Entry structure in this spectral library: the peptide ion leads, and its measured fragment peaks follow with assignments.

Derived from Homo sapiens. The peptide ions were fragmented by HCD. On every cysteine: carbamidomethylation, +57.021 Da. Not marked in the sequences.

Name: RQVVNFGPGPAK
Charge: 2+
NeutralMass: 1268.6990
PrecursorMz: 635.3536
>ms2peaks
120.080/11 "Imm-F"
129.102/35 "y1-18"
130.086/25 "y1-17"
141.102/7 "internal PA-28"
147.112/36 "y1"
155.081/10 "internal GP"
157.108/19
169.096/10 "internal PA"
175.118/7
182.128/10
183.112/7
187.107/8
200.138/17 "y2-18"
210.124/7
218.149/12 "y2"
226.117/10 "internal GPA"
228.133/7 "internal QV"
252.133/9 "internal PGP"
285.166/7 "b2"
295.174/11
297.191/15 "y3-18"
315.201/59 "y3"
323.170/23 "internal PGPA"
356.240/11 "a3"
372.223/19 "y4"
380.191/8
384.234/12 "b3"
401.221/10 "b7(2+)"
451.265/13
455.306/12 "a4"
469.273/63 "y5"
469.752/21
483.302/23 "b4"
508.284/7
526.296/40 "y6"
553.296/9 "b11-18(2+)"
580.315/7 "b5-17"
597.343/39 "b5"
617.835/7
625.377/13
626.349/18 "prec-18(2+)"
626.844/60 "prec-17(2+)"
673.364/15 "y7"
682.396/23
699.385/8
716.417/33 "a6"
744.412/27 "b6"
773.438/18 "a7"
784.407/16 "b7-17"
787.408/11 "y8"
801.433/100 "b7"
829.464/9
886.474/8 "y9"
898.483/7 "b8"
910.491/8
927.507/23 "a9"
938.479/13 "b9-17"
943.506/13
955.506/92 "b9"
1042.569/14
1095.602/31 "a11"
1113.601/7 "y11"
1123.594/26 "b11"
1141.603/13
Estimated probability: 99%

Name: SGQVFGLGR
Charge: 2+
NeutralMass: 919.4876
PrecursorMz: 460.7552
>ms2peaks
110.073/2
117.067/5 "a2"
120.082/6 "Imm-F"
129.067/2
145.062/16 "b2"
158.094/2 "y1-17"
162.089/10
172.110/1
175.121/5 "y1"
182.130/3
183.115/5
186.090/8 "internal GQ"
200.141/4 "internal QV-28"
215.116/3 "y2-17"
223.157/3
228.137/2 "internal QV"
232.143/9 "y2"
238.085/1
240.138/1
245.128/3 "a3"
251.153/4
255.111/2 "b3-18"
256.168/10
273.122/40 "b3"
275.164/3 "y5(2+)"
327.170/4
344.196/4 "a4"
345.228/4 "y3"
358.180/1
372.191/6 "b4"
375.171/2
379.723/10
385.222/2 "y4-17"
402.250/41 "y4"
415.205/2
420.193/1
474.241/1
529.246/8
532.294/3 "y5-17"
541.231/3
549.320/100 "y5"
648.390/60 "y6"
759.422/6 "y7-17"
776.450/4 "y7"
833.472/1 "y8"
Estimated probability: 99%